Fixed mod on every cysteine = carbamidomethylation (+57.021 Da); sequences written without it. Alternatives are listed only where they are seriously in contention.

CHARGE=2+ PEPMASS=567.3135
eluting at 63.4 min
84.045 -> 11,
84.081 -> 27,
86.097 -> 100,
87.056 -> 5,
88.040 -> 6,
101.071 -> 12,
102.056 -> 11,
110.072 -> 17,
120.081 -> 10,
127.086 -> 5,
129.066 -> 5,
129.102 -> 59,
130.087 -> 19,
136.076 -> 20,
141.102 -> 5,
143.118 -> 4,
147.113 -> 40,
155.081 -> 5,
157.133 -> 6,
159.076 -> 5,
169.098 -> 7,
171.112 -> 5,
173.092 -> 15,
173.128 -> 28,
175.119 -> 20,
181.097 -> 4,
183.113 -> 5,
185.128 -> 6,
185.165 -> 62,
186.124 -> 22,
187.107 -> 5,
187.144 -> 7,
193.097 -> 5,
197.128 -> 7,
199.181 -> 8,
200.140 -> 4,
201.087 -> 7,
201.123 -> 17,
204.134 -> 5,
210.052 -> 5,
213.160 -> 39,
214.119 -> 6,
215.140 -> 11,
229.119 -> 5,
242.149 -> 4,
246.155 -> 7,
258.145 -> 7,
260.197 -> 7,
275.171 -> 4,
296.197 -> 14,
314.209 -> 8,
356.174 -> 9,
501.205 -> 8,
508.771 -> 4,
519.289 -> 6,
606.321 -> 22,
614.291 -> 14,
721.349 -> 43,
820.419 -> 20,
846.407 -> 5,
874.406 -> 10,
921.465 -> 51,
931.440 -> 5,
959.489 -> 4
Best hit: VLTVDSSGSIR
Confidence: 0.99
Next best: none in contention
PTMs: none
Precursor neutral mass: 1132.612 Da
Residues the ladder does not order: V1-L2, S7-I10
Identified fragments:
84.045 -> 11 "?",
84.081 -> 27 "?",
86.097 -> 100 "immonium L/I",
87.056 -> 5 "?",
88.040 -> 6 "immonium D",
101.071 -> 12 "?",
102.056 -> 11 "?",
110.072 -> 17 "?",
120.081 -> 10 "?",
127.086 -> 5 "?",
129.066 -> 5 "?",
129.102 -> 59 "?",
130.087 -> 19 "?",
136.076 -> 20 "?",
141.102 -> 5 "?",
143.118 -> 4 "?",
147.113 -> 40 "?",
155.081 -> 5 "?",
157.133 -> 6 "?",
159.076 -> 5 "?",
169.098 -> 7 "?",
171.112 -> 5 "?",
173.092 -> 15 "?",
173.128 -> 28 "internal TV-CO",
175.119 -> 20 "y1",
181.097 -> 4 "?",
183.113 -> 5 "internal TV-H2O",
185.128 -> 6 "?",
185.165 -> 62 "a2",
186.124 -> 22 "?",
187.107 -> 5 "?",
187.144 -> 7 "internal LT-CO",
193.097 -> 5 "?",
197.128 -> 7 "internal LT-H2O",
199.181 -> 8 "?",
200.140 -> 4 "?",
201.087 -> 7 "?",
201.123 -> 17 "internal TV",
204.134 -> 5 "?",
210.052 -> 5 "?",
213.160 -> 39 "b2",
214.119 -> 6 "?",
215.140 -> 11 "internal LT",
229.119 -> 5 "?",
242.149 -> 4 "?",
246.155 -> 7 "?",
258.145 -> 7 "internal GSI",
260.197 -> 7 "?",
275.171 -> 4 "?",
296.197 -> 14 "b3-H2O",
314.209 -> 8 "b3",
356.174 -> 9 "?",
501.205 -> 8 "?",
508.771 -> 4 "y10-H2O^2",
519.289 -> 6 "y5",
606.321 -> 22 "y6",
614.291 -> 14 "?",
721.349 -> 43 "y7",
820.419 -> 20 "y8",
846.407 -> 5 "?",
874.406 -> 10 "?",
921.465 -> 51 "y9",
931.440 -> 5 "?",
959.489 -> 4 "?"

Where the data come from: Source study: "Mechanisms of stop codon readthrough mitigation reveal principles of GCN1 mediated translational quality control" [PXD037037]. The study's record names Caenorhabditis elegans and Homo sapiens. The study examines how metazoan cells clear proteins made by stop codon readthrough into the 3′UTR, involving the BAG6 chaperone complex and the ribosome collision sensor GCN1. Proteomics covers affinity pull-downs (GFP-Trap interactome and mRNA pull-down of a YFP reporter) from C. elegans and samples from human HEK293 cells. Peptides were produced with trypsin as the protease. Fragmentation was carried out by HCD, with Q Exactive HF as the instrument.